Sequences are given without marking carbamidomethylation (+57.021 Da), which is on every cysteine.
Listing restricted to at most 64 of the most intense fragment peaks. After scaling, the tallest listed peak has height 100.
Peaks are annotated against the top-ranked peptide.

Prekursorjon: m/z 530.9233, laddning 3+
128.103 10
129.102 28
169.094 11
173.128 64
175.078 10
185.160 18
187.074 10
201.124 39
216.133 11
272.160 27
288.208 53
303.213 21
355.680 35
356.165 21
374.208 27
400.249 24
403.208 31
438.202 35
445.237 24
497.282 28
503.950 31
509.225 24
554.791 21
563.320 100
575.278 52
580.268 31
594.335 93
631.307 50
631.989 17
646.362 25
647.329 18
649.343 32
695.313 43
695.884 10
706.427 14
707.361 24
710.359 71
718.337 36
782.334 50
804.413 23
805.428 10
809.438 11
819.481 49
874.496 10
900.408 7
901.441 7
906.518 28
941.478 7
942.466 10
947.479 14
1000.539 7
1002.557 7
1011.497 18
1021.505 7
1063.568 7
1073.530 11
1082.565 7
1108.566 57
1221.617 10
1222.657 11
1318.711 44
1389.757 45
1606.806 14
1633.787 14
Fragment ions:
129.102  y1-H2O
169.094  b2-NH3
272.160  internal-GTL
355.680  b6²⁺
400.249  b4
438.202  y4
445.237  y5-CH4SO
563.320  b5
580.268  y6
631.307  y7-CH4SO
695.313  y7
710.359  b6
718.337  y8-CH4SO
782.334  y8
809.438  b7
947.479  b9-CH4SO
1011.497  b9
Interpretation: KGTLYM(+15.99)VSDAAGSM(+15.99)K
How sure: very high, 99%
PTMs: oxidation on M6 and oxidation on M14
Chemical formula: C66H111N17O24S2
Calculated mass: 1589.7429 Da
Precursor mass error: +3.2 ppm
Neutral mass: 1589.748 Da
Order not fixed by the main ion series: K1-L4, G12-K15

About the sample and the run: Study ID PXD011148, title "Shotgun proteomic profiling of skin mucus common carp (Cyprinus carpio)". Species of origin: Cyprinus carpio. Recorded for this sample: material: skin mucus; treatment: Ichthyophthirius multifiliis exposure by cohabitation; time: 1 day post-exposure; group: exposed 1 day. Protease used: trypsin. Data acquired on TripleTOF 5600.